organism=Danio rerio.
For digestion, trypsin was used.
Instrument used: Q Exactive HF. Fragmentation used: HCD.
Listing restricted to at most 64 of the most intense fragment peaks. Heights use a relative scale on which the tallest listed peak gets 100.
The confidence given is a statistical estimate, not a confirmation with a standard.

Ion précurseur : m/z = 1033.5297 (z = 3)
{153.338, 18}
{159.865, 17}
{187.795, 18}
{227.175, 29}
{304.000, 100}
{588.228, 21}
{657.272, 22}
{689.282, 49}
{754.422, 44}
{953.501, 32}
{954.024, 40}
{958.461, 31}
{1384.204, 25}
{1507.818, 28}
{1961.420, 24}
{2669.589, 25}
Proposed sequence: LIVGGM(ox)M(ox)GSSEVGVELPFQLMHPKPDAVK
P(correct): 60%
Close rivals: none close
Precursor neutral mass: 3097.567 Da
Fragment matches: b2 (227.175); y13^2 (754.422); y17^2 (953.501); y13 (1507.818)